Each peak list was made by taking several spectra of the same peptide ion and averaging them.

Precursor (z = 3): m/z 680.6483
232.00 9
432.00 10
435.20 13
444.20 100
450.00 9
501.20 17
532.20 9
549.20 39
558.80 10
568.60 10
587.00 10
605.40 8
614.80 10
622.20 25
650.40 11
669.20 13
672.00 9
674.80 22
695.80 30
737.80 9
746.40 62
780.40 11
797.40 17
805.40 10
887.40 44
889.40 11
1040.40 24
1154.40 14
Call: DYGNVTFENLPNDESIGR
Match probability: 90%
Formula: C87H130N24O33
Intensity explained: 76%
Peak annotations: 232.00 -> y2; 444.20 -> y8^2+; 450.00 -> b4; 501.20 -> y9^2+; 532.20 -> b5-NH3; 549.20 -> b5; 622.20 -> y11^2+ or a6; 650.40 -> b6; 674.80 -> p-H2O^3+; 695.80 -> y12^2+; 737.80 -> y13-NH3^2+ or y13-H2O^2+; 746.40 -> y13^2+; 797.40 -> b7; 887.40 -> y8; 1040.40 -> b9

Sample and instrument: The sample under study is from Danio rerio. The data were collected using CID fragmentation. MS2 resolution: low (0.5 m/z tolerance).